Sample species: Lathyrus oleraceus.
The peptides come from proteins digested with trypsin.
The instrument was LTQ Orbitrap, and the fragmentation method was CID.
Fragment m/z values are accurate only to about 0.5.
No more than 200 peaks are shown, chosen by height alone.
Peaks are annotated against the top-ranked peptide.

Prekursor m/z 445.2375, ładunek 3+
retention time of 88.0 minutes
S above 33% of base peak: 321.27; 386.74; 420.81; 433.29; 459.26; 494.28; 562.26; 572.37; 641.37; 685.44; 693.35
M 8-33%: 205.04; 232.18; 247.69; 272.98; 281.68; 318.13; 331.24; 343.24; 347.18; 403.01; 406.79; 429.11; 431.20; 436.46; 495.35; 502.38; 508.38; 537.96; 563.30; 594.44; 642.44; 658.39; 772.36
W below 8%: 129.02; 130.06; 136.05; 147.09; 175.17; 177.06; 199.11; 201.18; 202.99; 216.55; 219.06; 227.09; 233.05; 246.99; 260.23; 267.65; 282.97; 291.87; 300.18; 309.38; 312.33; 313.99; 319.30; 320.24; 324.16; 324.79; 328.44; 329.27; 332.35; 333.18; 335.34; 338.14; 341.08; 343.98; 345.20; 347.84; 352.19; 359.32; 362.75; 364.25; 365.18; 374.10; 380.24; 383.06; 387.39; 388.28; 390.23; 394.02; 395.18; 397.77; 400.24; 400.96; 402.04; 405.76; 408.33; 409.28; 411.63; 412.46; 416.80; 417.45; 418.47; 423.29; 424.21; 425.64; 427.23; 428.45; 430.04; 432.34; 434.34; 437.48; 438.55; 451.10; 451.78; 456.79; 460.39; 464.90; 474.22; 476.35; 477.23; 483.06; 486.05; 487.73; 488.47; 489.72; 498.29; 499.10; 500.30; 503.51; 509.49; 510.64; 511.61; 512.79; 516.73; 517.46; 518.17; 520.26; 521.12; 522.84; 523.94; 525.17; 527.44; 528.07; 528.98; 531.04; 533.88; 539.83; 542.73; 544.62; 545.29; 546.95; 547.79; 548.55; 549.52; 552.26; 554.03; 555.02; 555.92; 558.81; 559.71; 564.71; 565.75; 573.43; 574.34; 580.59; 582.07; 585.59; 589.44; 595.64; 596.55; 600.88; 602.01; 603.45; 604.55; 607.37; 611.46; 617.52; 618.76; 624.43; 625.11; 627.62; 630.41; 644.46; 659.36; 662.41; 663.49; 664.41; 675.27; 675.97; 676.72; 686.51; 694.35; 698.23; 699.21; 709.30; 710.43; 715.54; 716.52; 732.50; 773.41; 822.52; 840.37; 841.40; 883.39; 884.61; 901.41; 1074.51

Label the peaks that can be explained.
y1-NH3	130.06
y1	147.09
y4²⁺	247.69
y2	260.23
b4²⁺	281.68
b2	320.24
y5²⁺	321.27
y3	331.24
b5²⁺	347.18
y6²⁺	386.74
b6²⁺	420.81
b3	433.29
b3+i	434.34
y4	494.28
y4+i	495.35
b7²⁺	502.38
b8²⁺	537.96
b4-NH3	545.29
b4	562.26
b4+i	563.30
b9²⁺	594.44
y5	641.37
y5+i	642.44
b5	693.35
b5+i	694.35
y6	772.36
y6+i	773.41
b6	840.37
b6+i	841.40

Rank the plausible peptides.
RYLEMFYALK
Reliability: 99%

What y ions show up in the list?
y1, y2, y3, y4, y5 and y6.

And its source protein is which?
Sucrose synthase (Sus1, Q9T0M9, Pisum sativum), residues 783 to 792 (other genes whose proteins hold it: 4).

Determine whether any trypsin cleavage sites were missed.
Number missed: 1, directly after R1.